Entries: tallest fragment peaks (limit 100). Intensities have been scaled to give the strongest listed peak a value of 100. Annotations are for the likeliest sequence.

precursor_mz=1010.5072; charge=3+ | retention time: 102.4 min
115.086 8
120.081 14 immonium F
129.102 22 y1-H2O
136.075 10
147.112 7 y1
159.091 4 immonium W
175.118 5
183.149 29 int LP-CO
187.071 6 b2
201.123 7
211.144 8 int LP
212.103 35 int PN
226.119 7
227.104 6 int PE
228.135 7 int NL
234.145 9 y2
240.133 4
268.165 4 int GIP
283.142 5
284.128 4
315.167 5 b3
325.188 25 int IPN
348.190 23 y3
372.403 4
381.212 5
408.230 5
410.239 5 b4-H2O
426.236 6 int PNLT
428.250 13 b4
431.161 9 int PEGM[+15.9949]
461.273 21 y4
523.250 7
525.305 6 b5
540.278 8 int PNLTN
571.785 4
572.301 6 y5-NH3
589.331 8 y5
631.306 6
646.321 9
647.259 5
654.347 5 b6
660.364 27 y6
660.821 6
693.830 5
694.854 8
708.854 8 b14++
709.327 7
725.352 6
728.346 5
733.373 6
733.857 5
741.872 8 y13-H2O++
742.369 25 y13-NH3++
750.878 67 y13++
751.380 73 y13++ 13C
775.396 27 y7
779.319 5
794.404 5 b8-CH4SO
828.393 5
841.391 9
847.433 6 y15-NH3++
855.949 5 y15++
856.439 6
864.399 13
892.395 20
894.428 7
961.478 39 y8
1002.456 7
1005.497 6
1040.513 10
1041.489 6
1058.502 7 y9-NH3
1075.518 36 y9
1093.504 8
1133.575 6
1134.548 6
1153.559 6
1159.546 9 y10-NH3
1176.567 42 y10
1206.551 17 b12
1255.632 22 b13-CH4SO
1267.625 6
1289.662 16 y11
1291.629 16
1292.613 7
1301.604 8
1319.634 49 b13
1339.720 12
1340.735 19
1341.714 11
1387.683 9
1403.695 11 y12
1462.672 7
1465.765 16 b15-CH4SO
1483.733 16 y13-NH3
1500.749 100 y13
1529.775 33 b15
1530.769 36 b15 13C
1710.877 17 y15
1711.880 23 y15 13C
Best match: GEKLPEGM[+15.9949]SFGGIPIPNLTNWDAQLNSK
Match confidence: almost certain
Elemental formula: C134H209N35O43S
Precursor error: +1.1 ppm
Matched intensity: 74%
Bonds covered: 21 of 27
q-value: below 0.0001
Protein: Rhoptry neck protein 2 (RON2, B6KV60)
Measured neutral mass: 3028.500 Da
Order not shown by the fragments: G1-E2, G7-G12

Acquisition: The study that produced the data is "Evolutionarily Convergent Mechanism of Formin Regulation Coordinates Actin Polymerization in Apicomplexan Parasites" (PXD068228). The specimen is from Toxoplasma gondii ME49. Recorded for this sample: strain: ME49; extract: in-gel tryptic digest. Proteins were proteolysed with trypsin. The instrument was Orbitrap Eclipse.